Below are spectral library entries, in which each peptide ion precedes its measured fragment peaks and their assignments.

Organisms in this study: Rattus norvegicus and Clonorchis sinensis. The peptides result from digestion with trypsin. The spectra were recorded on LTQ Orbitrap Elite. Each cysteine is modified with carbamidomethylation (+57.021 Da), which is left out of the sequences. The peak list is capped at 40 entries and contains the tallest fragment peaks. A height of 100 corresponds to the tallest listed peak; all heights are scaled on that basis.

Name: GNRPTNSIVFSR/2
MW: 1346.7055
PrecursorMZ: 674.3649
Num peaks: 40
101.071 11
110.071 100
112.087 26 imm. R-NH3
115.087 18
116.071 11
120.081 34 imm. F
129.102 86
130.086 21
133.043 9
136.076 46
141.102 10
147.113 23
155.082 9
157.097 11
158.092 18 y1-NH3
159.091 11
171.113 10
175.119 78 y1
185.165 31
186.088 10
199.108 9
201.123 11
212.102 10
237.099 12
244.165 17
245.126 13 y2-NH3
262.153 9 y2
300.177 9 a3
328.173 18 b3
444.473 9
444.571 23
580.315 11 y10-NH3++
727.350 14 b7
812.437 10 a8
822.454 9 y7
840.437 10 b8
849.346 9
923.493 9 y8
1020.548 31 y9
1133.491 15
Certainty: confident

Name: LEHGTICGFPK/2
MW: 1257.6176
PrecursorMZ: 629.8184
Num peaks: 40
102.055 7 imm. E
110.071 97 imm. H
113.071 13
120.081 45 imm. F
129.102 100 y1-H2O
130.086 19 y1-NH3
133.043 7 imm. C(cam)
136.076 9
147.113 39 y1
161.075 9
175.119 17
189.069 8
195.088 17 int HG
213.087 15
215.139 12 a2
218.059 9 int CG
221.104 6
225.172 8
226.155 22 y2-H2O
227.103 11
244.166 80 y2
249.098 7 int EH-H2O
258.145 9
267.109 12 int EH
276.155 8
296.135 11 y5-NH3++
304.162 6
326.171 10
356.145 10
362.183 7 b3-H2O
380.193 12 b3
502.251 18
520.253 7 b5-H2O
538.264 10 b5
598.346 16
608.286 7 y5
626.273 8
745.341 8
879.443 7 y8
926.494 7
Certainty: confident

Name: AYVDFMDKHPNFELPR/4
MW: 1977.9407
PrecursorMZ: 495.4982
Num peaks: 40
101.071 5
104.053 7 imm. M
110.072 34 imm. H
120.082 59 imm. F
129.103 28
136.077 100 imm. Y
147.114 9
159.093 8
170.060 5
173.128 7
175.120 14 y1
187.108 6 int VD-CO
193.097 7
201.105 5
201.123 7
207.114 32 a2
211.144 4 int LP
212.104 5 int PN
215.104 8 int VD
226.119 6
231.126 22
235.109 19 b2
235.146 14 int YV-CO
244.130 5 int DK
255.146 9 y2-NH3
263.103 6 int DF
263.139 4 int YV
272.174 8 y2
330.191 5
385.258 12 y3
488.215 4 int PNFE
514.297 4 y4
641.287 4
649.331 6
661.364 5 y5
756.315 7
775.420 8 y6
780.373 7
872.468 43 y7
1009.518 7 y8
Certainty: confident

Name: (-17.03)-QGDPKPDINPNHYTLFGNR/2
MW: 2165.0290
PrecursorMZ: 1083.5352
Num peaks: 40
110.072 58 imm. H
129.103 100
130.087 23
136.076 59 imm. Y
147.114 33
159.076 12
175.120 39 y1
201.088 15
201.123 9
212.103 13 int NP
213.088 34 int DP
223.156 10
226.156 80 int PK
251.150 9
254.152 23
258.108 8
272.125 8
310.178 29
318.156 8
323.173 9
326.171 11 int PDI
336.167 12
341.183 25 int DPK
346.183 10 y3
349.162 9 int PNH
359.192 9
440.212 11 int PDIN
444.574 13
493.251 11 y4
606.333 9 y5
829.410 9 y14++
870.461 19 y7
949.439 9
1007.492 12 y8
1201.576 10 y10-NH3
1218.612 41 y10
1332.654 21 y11
1445.725 20 y12
1560.730 8 b14
1657.803 37 y14
Certainty: confident

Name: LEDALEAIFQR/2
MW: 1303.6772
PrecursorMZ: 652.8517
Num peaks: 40
102.056 14 imm. E
104.053 79
110.072 42
120.082 51 imm. F
129.103 33
136.076 27
143.083 11
143.119 30
147.114 13
158.093 16 y1-NH3
159.078 11
159.093 25
172.117 11
173.130 33
175.120 69 y1
183.114 15
183.150 11
191.086 13
201.124 40
212.104 9
215.140 40 a2
217.138 29
219.081 16
228.136 12
243.135 32 b2
271.178 13
286.154 9 y2-NH3
288.205 100
300.155 9 int DAL
314.157 13
314.174 9 int ALE
357.182 10
358.162 24 b3
634.371 20 y5
729.431 25
763.414 20 y6
858.475 25
876.499 12 y7
975.517 10
1062.556 16 y9
Certainty: confident